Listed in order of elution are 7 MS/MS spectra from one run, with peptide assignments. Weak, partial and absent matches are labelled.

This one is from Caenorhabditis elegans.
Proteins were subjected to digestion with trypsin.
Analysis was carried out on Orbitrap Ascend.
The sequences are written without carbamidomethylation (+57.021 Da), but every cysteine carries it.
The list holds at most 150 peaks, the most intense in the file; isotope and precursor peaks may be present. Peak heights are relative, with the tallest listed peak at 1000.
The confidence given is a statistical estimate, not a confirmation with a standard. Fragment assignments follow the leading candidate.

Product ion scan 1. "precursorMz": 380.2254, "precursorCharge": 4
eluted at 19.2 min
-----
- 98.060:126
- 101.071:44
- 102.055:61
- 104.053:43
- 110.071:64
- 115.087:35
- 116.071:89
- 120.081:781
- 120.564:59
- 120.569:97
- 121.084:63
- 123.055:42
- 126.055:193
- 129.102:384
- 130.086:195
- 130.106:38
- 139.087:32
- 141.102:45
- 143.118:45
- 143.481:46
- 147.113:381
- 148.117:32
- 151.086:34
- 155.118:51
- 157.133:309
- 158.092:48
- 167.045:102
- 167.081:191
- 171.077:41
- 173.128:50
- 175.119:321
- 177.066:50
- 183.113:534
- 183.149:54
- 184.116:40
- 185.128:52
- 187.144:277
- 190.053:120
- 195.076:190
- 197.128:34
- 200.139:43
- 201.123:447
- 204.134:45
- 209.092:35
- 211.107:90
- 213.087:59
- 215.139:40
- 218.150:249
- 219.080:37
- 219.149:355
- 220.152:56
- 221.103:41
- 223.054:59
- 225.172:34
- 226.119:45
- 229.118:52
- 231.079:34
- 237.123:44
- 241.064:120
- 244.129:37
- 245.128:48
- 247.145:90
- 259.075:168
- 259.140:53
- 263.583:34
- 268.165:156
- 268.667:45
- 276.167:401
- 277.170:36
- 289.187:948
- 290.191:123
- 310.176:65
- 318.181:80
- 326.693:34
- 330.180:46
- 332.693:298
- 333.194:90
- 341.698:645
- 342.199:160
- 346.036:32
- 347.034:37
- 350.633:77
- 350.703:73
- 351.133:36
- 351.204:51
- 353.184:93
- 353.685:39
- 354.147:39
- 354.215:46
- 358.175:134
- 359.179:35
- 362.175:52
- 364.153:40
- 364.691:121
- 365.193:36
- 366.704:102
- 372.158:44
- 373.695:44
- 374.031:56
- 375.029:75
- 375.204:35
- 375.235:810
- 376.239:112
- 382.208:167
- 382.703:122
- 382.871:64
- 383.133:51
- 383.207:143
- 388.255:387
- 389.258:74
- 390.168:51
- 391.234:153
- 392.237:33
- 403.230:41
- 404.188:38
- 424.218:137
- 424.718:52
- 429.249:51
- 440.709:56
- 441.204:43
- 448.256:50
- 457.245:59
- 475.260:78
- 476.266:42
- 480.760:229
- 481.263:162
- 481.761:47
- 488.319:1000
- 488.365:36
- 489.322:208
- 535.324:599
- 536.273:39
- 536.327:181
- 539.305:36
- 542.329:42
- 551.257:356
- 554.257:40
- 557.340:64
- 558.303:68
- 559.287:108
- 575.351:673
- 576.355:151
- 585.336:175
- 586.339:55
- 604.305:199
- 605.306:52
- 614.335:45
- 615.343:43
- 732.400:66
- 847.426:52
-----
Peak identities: none made
Potential peptides: no reliable match

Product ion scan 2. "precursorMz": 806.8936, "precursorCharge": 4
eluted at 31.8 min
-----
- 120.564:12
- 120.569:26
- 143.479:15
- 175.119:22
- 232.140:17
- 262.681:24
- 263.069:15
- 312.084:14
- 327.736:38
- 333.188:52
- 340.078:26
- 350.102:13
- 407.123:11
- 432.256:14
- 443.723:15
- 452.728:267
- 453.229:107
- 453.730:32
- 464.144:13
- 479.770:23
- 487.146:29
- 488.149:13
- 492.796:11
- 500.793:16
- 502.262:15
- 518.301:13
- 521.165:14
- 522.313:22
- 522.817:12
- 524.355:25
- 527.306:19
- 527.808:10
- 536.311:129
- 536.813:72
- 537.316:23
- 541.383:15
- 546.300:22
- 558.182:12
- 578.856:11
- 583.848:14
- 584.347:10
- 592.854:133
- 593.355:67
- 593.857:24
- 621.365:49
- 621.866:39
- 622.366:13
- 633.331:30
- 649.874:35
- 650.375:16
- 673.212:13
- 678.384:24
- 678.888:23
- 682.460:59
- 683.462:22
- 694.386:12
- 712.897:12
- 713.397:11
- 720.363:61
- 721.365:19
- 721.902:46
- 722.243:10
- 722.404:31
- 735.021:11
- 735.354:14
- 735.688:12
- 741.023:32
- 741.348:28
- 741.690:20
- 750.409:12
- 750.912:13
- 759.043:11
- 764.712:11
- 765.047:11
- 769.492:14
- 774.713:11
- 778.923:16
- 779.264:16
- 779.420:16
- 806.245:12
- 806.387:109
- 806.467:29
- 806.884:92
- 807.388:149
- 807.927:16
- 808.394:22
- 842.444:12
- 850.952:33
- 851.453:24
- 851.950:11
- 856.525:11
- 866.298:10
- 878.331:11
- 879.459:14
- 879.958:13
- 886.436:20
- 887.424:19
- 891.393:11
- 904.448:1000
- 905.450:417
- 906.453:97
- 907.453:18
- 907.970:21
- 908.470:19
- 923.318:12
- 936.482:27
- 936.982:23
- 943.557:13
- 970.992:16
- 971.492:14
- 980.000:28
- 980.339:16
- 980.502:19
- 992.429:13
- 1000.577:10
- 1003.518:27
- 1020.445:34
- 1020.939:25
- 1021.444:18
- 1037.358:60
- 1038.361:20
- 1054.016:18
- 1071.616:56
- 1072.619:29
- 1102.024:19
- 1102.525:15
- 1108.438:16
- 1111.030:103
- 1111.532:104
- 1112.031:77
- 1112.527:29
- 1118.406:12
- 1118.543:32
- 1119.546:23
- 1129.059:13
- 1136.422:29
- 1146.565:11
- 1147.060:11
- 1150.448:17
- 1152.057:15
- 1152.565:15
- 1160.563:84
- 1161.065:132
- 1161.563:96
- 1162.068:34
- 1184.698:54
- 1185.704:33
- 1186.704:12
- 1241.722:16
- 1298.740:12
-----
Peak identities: none made
Potential peptides: none found

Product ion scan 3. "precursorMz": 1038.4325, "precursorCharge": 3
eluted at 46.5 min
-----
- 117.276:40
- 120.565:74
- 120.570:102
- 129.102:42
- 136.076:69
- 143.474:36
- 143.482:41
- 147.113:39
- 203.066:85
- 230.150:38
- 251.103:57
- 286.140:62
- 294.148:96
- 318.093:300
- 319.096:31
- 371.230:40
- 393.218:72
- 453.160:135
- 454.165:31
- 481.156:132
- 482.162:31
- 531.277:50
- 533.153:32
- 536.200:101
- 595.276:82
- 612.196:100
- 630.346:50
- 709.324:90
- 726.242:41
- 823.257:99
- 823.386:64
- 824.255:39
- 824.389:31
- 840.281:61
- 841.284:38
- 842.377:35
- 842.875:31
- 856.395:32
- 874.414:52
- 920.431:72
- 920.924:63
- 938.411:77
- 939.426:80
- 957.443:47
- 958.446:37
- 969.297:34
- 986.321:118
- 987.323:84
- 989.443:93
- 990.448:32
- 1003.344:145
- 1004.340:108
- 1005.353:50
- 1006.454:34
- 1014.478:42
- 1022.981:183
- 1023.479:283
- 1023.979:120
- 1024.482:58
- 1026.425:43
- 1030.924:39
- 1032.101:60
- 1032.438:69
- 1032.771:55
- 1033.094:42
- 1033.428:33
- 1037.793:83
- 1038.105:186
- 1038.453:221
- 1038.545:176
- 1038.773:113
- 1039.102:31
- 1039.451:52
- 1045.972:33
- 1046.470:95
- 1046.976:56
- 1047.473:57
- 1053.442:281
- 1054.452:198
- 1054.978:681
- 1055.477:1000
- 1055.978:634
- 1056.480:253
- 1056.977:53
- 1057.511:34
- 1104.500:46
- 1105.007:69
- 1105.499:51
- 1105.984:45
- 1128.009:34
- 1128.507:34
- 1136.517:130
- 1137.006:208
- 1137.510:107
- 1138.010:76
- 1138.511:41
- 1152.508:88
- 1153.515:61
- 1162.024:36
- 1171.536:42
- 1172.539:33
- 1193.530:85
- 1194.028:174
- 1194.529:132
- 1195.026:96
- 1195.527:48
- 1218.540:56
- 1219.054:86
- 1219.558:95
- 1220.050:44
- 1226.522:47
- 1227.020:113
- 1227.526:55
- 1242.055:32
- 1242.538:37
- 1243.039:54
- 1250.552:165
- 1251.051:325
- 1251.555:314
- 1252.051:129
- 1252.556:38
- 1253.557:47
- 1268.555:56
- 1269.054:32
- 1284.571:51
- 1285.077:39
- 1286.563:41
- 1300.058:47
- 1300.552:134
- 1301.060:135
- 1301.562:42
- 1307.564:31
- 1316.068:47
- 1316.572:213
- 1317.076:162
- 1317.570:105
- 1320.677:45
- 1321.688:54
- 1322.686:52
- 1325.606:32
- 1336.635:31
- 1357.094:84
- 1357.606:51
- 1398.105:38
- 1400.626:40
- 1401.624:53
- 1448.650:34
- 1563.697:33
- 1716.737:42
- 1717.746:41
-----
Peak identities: none made
Potential peptides: unassigned
Some peaks fit a peptide that may have been co-isolated: SDDYMNNYPGDRPADFTVNDEVSDVM(+15.99)K (3+, m/z 1037.43): y1 at 147.113 | b2 at 203.066 | y2 at 294.148 | b3 at 318.093 | y3 at 393.218 | b4 at 481.156 | y5 at 595.276 | b5 at 612.196 | b6 at 726.242 | y7 at 823.386 | b7 at 840.281 | y8 at 938.411 | b8 at 1003.344

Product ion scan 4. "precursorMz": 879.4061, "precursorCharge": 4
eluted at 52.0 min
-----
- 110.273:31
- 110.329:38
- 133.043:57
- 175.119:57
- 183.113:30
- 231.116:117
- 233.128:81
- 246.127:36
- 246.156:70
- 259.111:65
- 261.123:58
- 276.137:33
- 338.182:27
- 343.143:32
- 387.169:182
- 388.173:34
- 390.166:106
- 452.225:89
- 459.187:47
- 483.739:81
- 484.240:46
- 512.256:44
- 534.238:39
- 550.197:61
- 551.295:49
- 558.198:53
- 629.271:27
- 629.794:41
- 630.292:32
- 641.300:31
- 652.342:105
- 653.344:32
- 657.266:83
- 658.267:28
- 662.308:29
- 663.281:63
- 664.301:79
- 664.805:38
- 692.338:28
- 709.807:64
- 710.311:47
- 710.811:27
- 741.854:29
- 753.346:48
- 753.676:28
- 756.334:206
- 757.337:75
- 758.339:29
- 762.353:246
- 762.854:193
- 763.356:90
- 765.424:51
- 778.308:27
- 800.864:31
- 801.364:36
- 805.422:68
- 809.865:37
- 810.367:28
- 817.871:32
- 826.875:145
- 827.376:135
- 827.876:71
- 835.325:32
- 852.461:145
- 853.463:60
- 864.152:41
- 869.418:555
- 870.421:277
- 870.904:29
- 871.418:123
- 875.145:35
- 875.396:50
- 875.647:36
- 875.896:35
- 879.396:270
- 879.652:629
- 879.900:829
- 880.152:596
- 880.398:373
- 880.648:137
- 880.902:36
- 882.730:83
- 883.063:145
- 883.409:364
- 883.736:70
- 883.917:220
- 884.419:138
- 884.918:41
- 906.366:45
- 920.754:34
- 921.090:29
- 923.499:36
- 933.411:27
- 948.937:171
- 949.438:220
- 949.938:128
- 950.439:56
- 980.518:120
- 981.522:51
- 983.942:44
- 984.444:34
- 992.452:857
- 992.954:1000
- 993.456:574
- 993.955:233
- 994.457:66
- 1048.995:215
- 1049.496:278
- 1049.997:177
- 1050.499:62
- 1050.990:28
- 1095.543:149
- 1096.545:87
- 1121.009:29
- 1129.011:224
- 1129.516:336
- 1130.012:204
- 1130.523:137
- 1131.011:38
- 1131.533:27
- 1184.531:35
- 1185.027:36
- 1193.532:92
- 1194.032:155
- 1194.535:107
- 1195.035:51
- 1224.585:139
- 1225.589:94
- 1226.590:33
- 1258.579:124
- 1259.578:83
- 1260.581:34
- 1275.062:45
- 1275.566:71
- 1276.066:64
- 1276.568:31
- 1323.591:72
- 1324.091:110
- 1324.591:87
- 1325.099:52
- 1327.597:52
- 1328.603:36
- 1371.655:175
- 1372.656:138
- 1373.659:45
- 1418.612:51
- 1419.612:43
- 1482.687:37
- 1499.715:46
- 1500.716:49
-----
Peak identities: y1 at 175.119 | y2 at 246.156 | y4 at 512.256 | y5 at 641.300 | y7 at 933.411 | y12^2 at 762.353 | y13^2 at 826.875 | y14^2 at 883.409 | y15^2 at 948.937 | y16^2 at 992.452 | y17^2 at 1048.995 | y18^2 at 1129.011 | y19^2 at 1193.532 | y20^2 at 1275.062 | y21^2 at 1323.591 | y21^3 at 882.730 | b5 at 558.198 | b6 at 657.266 | b7 at 756.334 | b8 at 869.418 | b9^2 at 483.739 | b11 at 1258.579 | b11^2 at 629.794 | b12 at 1418.612 | b12^2 at 709.807 | b14^2 at 809.865 | y12-18^2 at 753.346 | y13-18^2 at 817.871 | y16-17^2 at 983.942 | y19-18^2 at 1184.531 | b7-64 at 692.338 | b8-64 at 805.422 | b14-18^2 at 800.864 | a6 at 629.271 | prec-17^4 at 875.145 | prec^4 at 879.396 | int PY-28 at 233.128 | int PY at 261.123 | int PYE at 390.166 | int PYEC at 550.197 | int PYECI at 663.281 | immonium C(cam) at 133.043 | b9^2 iso1 at 484.240 | b11^2 iso1 at 630.292 | b6 iso1 at 658.267 | b12^2 iso1 at 710.311 | b12^2 iso2 at 710.811 | b7 iso1 at 757.337 | b7 iso2 at 758.339 | y12^2 iso1 at 762.854 | y12^2 iso2 at 763.356 | b14-18^2 iso1 at 801.364 | b14^2 iso1 at 810.367 | y13^2 iso1 at 827.376 | y13^2 iso2 at 827.876 | b8 iso1 at 870.421 | b8 iso2 at 871.418 | prec-17^4 iso1 at 875.396 | prec-17^4 iso2 at 875.647 | prec-17^4 iso3 at 875.896 | prec^4 iso1 at 879.652 | prec^4 iso2 at 879.900 | prec^4 iso3 at 880.152 | y21^3 iso1 at 883.063 | y14^2 iso1 at 883.917 | y14^2 iso2 at 884.419 | y14^2 iso3 at 884.918 | y15^2 iso1 at 949.438 | y15^2 iso2 at 949.938 | y15^2 iso3 at 950.439 | y16-17^2 iso1 at 984.444 | y16^2 iso1 at 992.954 | y16^2 iso2 at 993.456 | y16^2 iso3 at 993.955 | y17^2 iso1 at 1049.496 | y17^2 iso2 at 1049.997 | y17^2 iso3 at 1050.499 | y18^2 iso1 at 1129.516 | y18^2 iso2 at 1130.012 | y18^2 iso3 at 1130.523 | y19-18^2 iso1 at 1185.027 | y19^2 iso1 at 1194.032 | y19^2 iso2 at 1194.535 | y19^2 iso3 at 1195.035 | b11 iso1 at 1259.578 | b11 iso2 at 1260.581 | y20^2 iso1 at 1275.566 | y20^2 iso2 at 1276.066 | y20^2 iso3 at 1276.568 | y21^2 iso1 at 1324.091 | y21^2 iso2 at 1324.591 | y21^2 iso3 at 1325.099 | b12 iso1 at 1419.612
Potential peptides:
1) M(+15.99)TDGHVVLPYECISMIEPHREAYEEHEAR 90%
Mods: oxidation on M1
Theoretical neutral mass: 3513.5752 Da
Precursor mass error: +5.7 ppm
Taxon: Caenorhabditis elegans

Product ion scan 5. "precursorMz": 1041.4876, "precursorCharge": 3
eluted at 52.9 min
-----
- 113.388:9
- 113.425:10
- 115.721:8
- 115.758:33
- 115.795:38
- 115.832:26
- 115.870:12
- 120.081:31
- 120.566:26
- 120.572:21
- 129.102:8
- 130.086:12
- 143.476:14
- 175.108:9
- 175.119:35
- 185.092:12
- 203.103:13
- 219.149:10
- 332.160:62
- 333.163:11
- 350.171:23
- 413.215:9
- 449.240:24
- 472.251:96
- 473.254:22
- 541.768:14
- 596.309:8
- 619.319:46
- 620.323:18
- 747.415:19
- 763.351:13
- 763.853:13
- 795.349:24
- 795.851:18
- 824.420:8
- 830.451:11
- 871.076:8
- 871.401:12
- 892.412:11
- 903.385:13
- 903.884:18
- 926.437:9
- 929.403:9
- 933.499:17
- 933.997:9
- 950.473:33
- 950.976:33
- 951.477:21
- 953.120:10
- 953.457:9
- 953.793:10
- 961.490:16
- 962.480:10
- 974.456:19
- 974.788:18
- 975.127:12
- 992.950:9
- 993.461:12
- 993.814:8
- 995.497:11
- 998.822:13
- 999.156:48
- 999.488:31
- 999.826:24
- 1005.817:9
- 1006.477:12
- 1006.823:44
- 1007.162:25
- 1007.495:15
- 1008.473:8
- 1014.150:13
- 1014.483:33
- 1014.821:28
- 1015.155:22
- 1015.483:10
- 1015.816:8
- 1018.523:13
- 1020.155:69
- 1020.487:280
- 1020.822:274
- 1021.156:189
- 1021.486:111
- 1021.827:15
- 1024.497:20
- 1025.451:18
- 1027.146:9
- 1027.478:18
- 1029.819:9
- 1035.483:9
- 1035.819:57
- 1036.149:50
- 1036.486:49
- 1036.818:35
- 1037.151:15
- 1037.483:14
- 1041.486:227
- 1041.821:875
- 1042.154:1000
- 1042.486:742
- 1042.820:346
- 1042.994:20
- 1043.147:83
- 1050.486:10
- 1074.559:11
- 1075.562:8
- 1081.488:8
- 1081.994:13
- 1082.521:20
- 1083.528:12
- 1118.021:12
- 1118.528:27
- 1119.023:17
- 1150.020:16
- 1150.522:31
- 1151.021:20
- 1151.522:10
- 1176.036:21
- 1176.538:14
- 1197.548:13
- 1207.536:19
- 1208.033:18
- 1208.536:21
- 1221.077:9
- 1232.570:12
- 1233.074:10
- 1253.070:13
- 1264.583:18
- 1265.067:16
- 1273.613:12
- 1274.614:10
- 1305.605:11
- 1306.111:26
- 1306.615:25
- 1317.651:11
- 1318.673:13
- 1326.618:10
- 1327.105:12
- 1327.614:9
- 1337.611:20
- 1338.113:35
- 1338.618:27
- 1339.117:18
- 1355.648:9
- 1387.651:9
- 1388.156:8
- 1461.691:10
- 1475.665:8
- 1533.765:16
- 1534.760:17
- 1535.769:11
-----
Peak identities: y1 at 175.119 | y4 at 472.251 | y5 at 619.319 | y6 at 747.415 | y8 at 995.497 | y9 at 1082.521 | y9^2 at 541.768 | y10 at 1197.548 | y14^2 at 795.349 | y16^2 at 903.385 | y19^2 at 1081.488 | y20^2 at 1150.020 | y21^2 at 1207.536 | y23^2 at 1337.611 | b2 at 203.103 | b3 at 350.171 | b4 at 449.240 | b5 at 596.309 | b7 at 824.420 | b9 at 1074.559 | b13 at 1533.765 | y7-64 at 830.451 | y14-64^2 at 763.351 | y20-64^2 at 1118.021 | y23-64^2 at 1305.605 | b2-18 at 185.092 | b3-18 at 332.160 | a2 at 175.108 | prec-64^3 at 1020.155 | prec-18^3 at 1035.483 | prec-17^3 at 1035.819 | prec^3 at 1041.486 | immonium F at 120.081 | b3-18 iso1 at 333.163 | y4 iso1 at 473.254 | y5 iso1 at 620.323 | y14-64^2 iso1 at 763.853 | y14^2 iso1 at 795.851 | y16^2 iso1 at 903.884 | prec-17^3 iso1 at 1036.149 | prec-17^3 iso2 at 1036.486 | prec-17^3 iso3 at 1036.818 | b9 iso1 at 1075.562 | y19^2 iso1 at 1081.994 | y9 iso1 at 1083.528 | y20-64^2 iso1 at 1118.528 | y20-64^2 iso2 at 1119.023 | y20^2 iso1 at 1150.522 | y20^2 iso2 at 1151.021 | y20^2 iso3 at 1151.522 | y21^2 iso1 at 1208.033 | y21^2 iso2 at 1208.536 | y23-64^2 iso1 at 1306.111 | y23-64^2 iso2 at 1306.615 | y23^2 iso1 at 1338.113 | y23^2 iso2 at 1338.618 | y23^2 iso3 at 1339.117 | b13 iso1 at 1534.760 | b13 iso2 at 1535.769
Potential peptides:
1) TTFVFLDHLKDTDTSGM(+15.99)DSTM(+15.99)KFPAER 99%
Mods: oxidation on M17 and oxidation on M21
Theoretical neutral mass: 3121.4373 Da
Precursor mass error: +1.2 ppm
Taxon: Caenorhabditis elegans

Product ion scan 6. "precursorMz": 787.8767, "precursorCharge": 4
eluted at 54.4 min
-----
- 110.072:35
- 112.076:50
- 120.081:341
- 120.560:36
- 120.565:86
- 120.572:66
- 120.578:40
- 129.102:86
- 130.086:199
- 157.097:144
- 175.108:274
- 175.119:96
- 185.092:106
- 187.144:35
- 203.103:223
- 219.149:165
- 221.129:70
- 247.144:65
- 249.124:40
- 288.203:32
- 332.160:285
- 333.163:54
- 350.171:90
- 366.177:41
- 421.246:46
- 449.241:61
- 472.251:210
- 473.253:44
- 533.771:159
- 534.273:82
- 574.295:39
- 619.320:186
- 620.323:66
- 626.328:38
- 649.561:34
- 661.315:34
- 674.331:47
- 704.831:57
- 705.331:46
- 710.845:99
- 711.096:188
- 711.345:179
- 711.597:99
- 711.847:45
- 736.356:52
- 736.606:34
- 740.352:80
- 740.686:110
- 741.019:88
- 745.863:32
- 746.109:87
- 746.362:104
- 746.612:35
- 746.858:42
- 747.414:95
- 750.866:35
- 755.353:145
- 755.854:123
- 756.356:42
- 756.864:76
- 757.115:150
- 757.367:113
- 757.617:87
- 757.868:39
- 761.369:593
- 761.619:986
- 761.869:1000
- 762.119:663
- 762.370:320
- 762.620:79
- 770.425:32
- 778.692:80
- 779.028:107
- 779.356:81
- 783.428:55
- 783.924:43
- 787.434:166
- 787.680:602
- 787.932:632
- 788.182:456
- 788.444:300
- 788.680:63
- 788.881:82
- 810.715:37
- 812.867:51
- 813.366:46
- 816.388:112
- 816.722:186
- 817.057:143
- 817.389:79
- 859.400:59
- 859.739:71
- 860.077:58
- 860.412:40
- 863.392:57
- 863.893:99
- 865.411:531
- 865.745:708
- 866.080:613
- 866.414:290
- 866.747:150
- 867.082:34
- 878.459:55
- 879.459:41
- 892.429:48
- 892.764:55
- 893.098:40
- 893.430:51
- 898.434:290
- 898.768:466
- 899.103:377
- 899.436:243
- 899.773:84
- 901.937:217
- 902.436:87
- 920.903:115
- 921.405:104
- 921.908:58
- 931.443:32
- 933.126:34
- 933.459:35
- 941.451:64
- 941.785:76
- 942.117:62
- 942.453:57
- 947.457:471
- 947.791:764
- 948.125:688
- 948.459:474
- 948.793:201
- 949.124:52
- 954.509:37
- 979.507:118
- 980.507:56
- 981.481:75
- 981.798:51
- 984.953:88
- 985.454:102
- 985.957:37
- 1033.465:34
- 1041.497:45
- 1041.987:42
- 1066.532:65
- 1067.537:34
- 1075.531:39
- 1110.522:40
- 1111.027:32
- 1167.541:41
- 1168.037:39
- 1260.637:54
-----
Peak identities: none made
Potential peptides: unidentified

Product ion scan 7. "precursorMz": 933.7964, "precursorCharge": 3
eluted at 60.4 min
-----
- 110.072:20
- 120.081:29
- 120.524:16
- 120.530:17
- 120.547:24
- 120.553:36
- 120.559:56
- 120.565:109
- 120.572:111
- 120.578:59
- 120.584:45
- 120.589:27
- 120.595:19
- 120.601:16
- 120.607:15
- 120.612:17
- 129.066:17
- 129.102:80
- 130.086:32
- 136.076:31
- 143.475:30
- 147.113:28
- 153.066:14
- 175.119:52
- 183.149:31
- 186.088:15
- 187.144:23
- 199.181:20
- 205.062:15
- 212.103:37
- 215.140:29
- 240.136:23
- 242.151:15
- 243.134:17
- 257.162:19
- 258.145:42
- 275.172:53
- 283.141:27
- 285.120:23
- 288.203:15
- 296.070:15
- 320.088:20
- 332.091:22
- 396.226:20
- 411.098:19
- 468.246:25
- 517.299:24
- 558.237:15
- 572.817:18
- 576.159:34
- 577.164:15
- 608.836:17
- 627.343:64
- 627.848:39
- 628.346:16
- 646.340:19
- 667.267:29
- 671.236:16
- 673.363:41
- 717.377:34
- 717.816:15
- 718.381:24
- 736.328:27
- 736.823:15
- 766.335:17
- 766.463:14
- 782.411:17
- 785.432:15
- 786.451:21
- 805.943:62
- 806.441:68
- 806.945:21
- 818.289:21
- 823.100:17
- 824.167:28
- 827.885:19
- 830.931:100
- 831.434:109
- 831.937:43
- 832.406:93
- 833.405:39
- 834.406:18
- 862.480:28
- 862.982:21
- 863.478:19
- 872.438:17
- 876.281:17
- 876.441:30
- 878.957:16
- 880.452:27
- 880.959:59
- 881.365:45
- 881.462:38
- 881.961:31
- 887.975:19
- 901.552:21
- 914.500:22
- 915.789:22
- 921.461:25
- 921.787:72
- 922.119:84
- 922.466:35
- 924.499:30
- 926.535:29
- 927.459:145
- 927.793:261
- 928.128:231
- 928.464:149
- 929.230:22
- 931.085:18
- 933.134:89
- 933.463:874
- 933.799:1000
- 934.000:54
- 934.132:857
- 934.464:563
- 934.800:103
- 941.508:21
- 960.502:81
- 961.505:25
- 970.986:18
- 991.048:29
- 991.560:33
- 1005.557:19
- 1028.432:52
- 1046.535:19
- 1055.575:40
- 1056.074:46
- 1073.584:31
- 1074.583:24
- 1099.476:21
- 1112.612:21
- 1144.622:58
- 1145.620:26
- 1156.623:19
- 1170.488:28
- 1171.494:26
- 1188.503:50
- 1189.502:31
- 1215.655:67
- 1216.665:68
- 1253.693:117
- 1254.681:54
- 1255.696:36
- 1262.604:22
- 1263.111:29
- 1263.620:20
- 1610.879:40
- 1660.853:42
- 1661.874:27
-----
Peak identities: none made
Potential peptides: no confident match